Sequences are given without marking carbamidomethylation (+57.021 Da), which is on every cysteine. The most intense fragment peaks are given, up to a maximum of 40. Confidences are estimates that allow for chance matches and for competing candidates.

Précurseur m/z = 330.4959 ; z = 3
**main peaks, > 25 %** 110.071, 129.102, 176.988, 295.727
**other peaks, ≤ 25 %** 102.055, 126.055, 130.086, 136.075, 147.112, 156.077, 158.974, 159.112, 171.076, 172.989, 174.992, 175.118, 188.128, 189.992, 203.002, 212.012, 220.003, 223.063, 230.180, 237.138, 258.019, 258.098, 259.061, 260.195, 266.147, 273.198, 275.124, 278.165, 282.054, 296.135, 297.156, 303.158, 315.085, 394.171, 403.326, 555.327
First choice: ESM[+15.9949]ASAHIK, probability 0.90
Molecular formula: C40H68N12O15S | Error: +1.1 ppm | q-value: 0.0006 | Order not shown by the fragments: E1-A4, S5-H7
Fragment assignments: a1 at 102.055 | imm. H at 110.071 | y1-H2O at 129.102 | y1-NH3 at 130.086 | y1 at 147.112 | y2 at 260.195 | y5++ at 278.165 | int(SAH) at 296.135 | y5 at 555.327

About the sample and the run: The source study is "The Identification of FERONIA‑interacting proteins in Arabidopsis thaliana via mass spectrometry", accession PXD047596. Sample from Arabidopsis thaliana. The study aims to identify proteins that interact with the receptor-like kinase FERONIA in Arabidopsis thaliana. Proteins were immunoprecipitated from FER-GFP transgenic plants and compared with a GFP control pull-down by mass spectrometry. Cleaved with trypsin. Instrument and fragmentation method: Q Exactive HF-X, HCD.